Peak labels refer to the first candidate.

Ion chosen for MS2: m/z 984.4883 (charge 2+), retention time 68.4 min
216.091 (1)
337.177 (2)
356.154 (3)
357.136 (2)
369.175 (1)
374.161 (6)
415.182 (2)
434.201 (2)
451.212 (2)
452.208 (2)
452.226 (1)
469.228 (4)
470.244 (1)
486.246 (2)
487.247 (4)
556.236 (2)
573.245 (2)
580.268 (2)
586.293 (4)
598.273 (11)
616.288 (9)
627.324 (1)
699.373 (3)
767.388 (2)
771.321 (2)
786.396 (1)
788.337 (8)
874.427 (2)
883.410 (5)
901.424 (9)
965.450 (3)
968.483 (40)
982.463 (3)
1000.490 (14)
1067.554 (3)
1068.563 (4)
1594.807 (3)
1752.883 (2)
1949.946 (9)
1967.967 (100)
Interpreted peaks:
586.293	y4+
699.373	y5+ +I
968.483	y8+ +PGD
1067.554	y9+ +V
1594.807	y14+
1752.883	y16+ +GT
374.161	b4+
487.247	b5+ +L
616.288	b6+ +E
788.337	b8+ +GD
901.424	b9+ +I
1000.490	b10+ +V
356.154	b4-H2O+
357.136	b4-NH3+
469.228	b5-H2O+
598.273	b6-H2O+
771.321	b8-NH3+
883.410	b9-H2O+
982.463	b10-H2O+
1967.967	parent+
369.175	int(VPGD)
415.182	int(LEGD)
1068.563	y9+ M+1
Peptide call: TNGTLEGDIVPGDITFYR (0.99)
Mods: none
Molecular formula: C87H134N22O30
Precursor mass error: -0.8 ppm
Explained intensity: 87%
Backbone bonds with an ion: 9 of 17
Precursor neutral mass: 1966.962 Da
Termini: one end was not made by the enzyme
Residues the ladder does not order: T1-N2, G3-T4, G7-D8, P11-D13, T15-R18

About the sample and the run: Cleavage enzyme: trypsin.